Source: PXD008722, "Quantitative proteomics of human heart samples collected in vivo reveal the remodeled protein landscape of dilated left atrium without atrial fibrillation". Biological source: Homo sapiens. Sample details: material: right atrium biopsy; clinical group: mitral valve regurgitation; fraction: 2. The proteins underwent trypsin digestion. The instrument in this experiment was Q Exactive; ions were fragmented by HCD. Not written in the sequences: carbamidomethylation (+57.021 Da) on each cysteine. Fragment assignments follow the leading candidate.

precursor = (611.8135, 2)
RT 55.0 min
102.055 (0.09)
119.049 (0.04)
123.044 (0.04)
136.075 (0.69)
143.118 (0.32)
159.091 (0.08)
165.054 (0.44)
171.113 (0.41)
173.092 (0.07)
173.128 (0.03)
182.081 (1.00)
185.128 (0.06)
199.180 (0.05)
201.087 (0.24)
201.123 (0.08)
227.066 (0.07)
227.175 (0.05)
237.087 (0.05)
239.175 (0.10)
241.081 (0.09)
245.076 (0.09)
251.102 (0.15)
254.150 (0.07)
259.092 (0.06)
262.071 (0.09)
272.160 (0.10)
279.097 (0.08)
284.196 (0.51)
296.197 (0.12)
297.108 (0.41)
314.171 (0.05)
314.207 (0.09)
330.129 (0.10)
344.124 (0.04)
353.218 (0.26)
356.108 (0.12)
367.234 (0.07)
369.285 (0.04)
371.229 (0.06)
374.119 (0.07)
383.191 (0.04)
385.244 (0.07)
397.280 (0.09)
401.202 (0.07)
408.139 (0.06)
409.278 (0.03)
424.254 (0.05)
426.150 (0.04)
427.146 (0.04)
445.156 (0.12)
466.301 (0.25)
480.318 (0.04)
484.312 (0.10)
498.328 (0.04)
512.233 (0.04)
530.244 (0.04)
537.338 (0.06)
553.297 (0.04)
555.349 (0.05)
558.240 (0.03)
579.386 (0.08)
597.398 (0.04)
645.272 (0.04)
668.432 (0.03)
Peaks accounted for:
y1 182.081
y2 297.108
y3 426.150
b2 171.113
b3 284.196
b4 397.280
b5 484.312
b6 597.398
b7 668.432
y2-H2O 279.097
y3-H2O 408.139
b5-H2O 466.301
b6-H2O 579.386
a2 143.118
a4 369.285
AE-CO internal 173.092
LS-CO internal 173.128
LA internal 185.128
LL-CO internal 199.180
AE internal 201.087
LS internal 201.123
ED-H2O internal 227.066
LL internal 227.175
EE-H2O internal 241.081
ED internal 245.076
SLA-H2O internal 254.150
EE internal 259.092
SLA internal 272.160
LLS-H2O internal 296.197
LAE internal 314.171
LLS internal 314.207
AEE internal 330.129
EED-H2O internal 356.108
EED internal 374.119
LSLA internal 385.244
SLAE internal 401.202
AEED internal 445.156
imm. E 102.055
imm. Y 136.075
First choice: AVLLSLAEEDY, high, 99%
Mods: none | Chemical formula: C55H87N11O20 | Precursor error: -0.4 ppm | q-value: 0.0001 | Order not shown by the fragments: A1-V2